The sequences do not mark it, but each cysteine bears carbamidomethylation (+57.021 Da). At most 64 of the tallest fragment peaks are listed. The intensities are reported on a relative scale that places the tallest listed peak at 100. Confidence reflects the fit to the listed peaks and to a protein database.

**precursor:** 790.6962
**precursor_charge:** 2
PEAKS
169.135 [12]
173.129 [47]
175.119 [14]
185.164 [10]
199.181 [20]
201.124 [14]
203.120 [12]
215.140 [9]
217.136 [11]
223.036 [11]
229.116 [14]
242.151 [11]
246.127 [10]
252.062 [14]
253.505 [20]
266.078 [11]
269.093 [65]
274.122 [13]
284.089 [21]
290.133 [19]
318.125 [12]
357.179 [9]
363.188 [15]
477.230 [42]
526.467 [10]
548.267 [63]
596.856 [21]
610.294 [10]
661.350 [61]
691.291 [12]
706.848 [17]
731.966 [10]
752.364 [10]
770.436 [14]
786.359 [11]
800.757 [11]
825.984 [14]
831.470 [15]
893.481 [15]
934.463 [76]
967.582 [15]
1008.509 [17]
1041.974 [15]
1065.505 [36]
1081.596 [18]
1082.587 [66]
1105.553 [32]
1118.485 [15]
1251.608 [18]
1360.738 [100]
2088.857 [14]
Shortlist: none found

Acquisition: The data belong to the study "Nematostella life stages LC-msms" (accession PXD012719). Species of origin: Nematostella vectensis. The peptides result from digestion with trypsin. Acquisition was done on Q Exactive. Fragment peaks have been charge-reduced to 1+ wherever their charge could be determined.